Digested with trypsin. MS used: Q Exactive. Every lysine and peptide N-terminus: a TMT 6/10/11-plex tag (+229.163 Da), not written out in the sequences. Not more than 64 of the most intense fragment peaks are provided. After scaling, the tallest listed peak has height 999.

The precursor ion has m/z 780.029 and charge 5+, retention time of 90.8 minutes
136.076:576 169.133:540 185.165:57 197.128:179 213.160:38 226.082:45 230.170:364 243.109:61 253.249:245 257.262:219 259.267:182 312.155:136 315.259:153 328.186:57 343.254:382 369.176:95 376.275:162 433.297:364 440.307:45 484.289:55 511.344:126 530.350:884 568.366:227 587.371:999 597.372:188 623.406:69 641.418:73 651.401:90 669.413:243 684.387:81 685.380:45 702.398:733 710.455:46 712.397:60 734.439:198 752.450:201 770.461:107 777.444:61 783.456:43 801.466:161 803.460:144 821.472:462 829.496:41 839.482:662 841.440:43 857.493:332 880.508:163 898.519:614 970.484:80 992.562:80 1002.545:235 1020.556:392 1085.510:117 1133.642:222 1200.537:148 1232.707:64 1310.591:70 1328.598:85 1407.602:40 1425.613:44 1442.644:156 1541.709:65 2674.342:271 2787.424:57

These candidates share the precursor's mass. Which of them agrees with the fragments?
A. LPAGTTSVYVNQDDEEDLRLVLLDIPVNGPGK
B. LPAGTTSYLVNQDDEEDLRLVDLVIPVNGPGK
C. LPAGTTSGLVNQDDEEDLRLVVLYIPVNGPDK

LPAGTTSYLVNQDDEEDLRLVDLVIPVNGPGK (B). Number of matched b and y ions: 11 for A, 16 for B and 8 for C.

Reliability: secure
Peak identities: 136.076 Y immonium, 169.133 internal PV-CO, 185.165 internal LV-CO, 197.128 internal PV, 213.160 internal LV, 230.170 tag ion, 243.109 internal NQ, 315.259 a1, 328.186 internal LVD, 343.254 b1, 376.275 y1, 433.297 y2, 440.307 b2, 484.289 internal RLVD, 511.344 b3, 530.350 y3, 568.366 b4, 587.371 y4, 641.418 a5, 651.401 b5-H2O, 669.413 b5, 684.387 y5-NH3, 752.450 b6-H2O, 770.461 b6, 783.456 y6-NH3, 829.496 a7, 839.482 b7-H2O, 857.493 b7, 880.508 y7-NH3, 992.562 a8, 1002.545 b8-H2O, 1020.556 b8, 1133.642 b9, 1232.707 b10, 2674.342 b22, 2787.424 b23